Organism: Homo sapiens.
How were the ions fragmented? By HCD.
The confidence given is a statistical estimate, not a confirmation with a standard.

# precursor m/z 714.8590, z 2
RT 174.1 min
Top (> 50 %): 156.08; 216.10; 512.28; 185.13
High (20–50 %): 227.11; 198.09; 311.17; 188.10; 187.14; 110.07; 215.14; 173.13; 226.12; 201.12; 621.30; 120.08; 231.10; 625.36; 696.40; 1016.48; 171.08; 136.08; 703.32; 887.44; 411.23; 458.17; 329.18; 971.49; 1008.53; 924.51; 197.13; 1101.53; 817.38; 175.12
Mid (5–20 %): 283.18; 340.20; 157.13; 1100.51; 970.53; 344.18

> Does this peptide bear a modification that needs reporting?
Yep: oxidation on M5.

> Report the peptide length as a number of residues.
Residue count: 13.

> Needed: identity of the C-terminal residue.
Histidine, H.

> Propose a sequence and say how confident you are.
NTIEM(ox)QAITALAH
Est. probability: 99%

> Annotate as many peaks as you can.
156.08 is y1 | 227.11 is y2 | 340.20 is y3 | 411.23 is y4 | 512.28 is y5 | 625.36 is y6 | 696.40 is y7 | 971.49 is y9 | 216.10 is b2 | 329.18 is b3 | 198.09 is b2-H2O | 311.17 is b3-H2O | 188.10 is a2 | 157.13 is int. AI-CO | 185.13 is int. AI | 187.14 is int. TI-CO | 197.13 is int. TI-H2O | 215.14 is int. TI | 344.18 is int. TIE | 110.07 is imm(H)